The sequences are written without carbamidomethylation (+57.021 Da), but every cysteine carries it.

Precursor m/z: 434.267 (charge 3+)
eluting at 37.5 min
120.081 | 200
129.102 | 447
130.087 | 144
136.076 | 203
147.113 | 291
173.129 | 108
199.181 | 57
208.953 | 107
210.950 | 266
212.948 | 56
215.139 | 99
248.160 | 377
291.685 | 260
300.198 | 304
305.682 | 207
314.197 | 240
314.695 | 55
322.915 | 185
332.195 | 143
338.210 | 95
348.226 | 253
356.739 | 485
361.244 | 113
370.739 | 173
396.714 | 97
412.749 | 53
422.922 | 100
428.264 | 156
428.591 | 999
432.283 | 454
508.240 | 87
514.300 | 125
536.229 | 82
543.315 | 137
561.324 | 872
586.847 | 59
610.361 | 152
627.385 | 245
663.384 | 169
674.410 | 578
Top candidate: KKQELLEALTK, 0.99
PTMs: none
Chemical formula: C58H105N15O18
Calculated monoisotopic mass: 1299.7762 Da
Matched intensity: 64%
Cleavages seen: 9 of 10
From protein: X-ray repair cross-complementing protein 6 (XRCC6, P12956)
Protein positions: 595-605
Neutral mass: 1299.779 Da
Stretches of unproven order: Q3-E4
Identified fragments:
y1	147.113
y2	248.160
y3	361.244
y4	432.283
y5	561.324
y6	674.410
y10²⁺	586.847
b2²⁺	129.102
b4	514.300
b5	627.385
b5²⁺	314.197
b6²⁺	370.739
y1-NH3	130.087
y5-H2O	543.315
b5-NH3	610.361
b5-NH3²⁺	305.682
precursor-H2O³⁺	428.264
precursor-NH3³⁺	428.591
internal LT	215.139

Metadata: Organism of origin: Homo sapiens. Fragmentation | HCD.